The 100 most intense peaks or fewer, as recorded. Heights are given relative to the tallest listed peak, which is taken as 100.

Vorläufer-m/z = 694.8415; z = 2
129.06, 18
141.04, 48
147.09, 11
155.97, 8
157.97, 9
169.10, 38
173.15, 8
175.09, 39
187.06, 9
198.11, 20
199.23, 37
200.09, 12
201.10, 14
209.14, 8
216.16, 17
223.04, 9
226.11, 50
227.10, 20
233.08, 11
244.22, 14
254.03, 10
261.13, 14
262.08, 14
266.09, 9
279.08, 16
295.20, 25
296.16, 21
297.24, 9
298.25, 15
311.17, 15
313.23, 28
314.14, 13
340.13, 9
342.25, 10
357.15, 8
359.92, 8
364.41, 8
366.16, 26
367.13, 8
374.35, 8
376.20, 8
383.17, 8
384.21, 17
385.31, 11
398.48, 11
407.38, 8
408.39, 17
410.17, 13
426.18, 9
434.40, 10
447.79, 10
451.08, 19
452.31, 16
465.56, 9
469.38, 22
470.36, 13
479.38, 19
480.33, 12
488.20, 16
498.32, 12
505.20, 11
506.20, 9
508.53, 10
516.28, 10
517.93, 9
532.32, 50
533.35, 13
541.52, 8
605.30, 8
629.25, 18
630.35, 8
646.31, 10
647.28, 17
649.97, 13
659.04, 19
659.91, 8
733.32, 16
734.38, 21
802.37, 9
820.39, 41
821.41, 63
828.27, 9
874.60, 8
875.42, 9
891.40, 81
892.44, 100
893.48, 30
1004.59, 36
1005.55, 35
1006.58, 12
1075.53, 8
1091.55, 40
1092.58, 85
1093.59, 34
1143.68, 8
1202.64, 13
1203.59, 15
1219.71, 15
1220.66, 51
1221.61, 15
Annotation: 175.09 is y1 +R | 374.35 is y3 +QA | 532.32 is y5 +SA | 647.28 is y6 +N(deam) | 734.38 is y7 +S | 821.41 is y8 +S | 892.44 is y9 +A | 1005.55 is y10 +L | 1092.58 is y11 +S | 1220.66 is y12 +Q | 169.10 is b2 +AP | 384.21 is b4 +QS | 1143.68 is b12 | 874.60 is y9-18 | 875.42 is y9-17 | 1075.53 is y11-17 | 1202.64 is y12-18 | 1203.59 is y12-17 | 366.16 is b4-18 | 479.38 is b5-18 | 141.04 is a2 | 469.38 is a5 | 533.35 is y5 isotope | 893.48 is y9 isotope | 1006.58 is y10 isotope | 1093.59 is y11 isotope | 1221.61 is y12 isotope
What it could be:
1. APQSLASSN(deam)SAQAR | 85%
2. APQSLASSNSAQ(deam)AR | 10%
Molecular formula: C55H93N19O23
Precursor mass error: -0.5 ppm
Matched intensity: 42%
Bond coverage: 11 of 13
Source protein: Neuronal migration protein doublecortin (Dcx, Q9ESI7)
Residues: 158-171
Protein's organism: Rattus norvegicus
Order taken from the database: A1-P2, S10-A11

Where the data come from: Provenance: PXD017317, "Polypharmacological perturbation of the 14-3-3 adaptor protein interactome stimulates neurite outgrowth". In terms of species, the sample is from Rattus norvegicus. Sample details: material: cortical neuron lysate; time: 7 days in vitro; extract: GST-14-3-3 epsilon pull-down. Proteins were cut into peptides with trypsin. Instrument for these spectra: Orbitrap Fusion. Fragment tolerance: 0.5 m/z.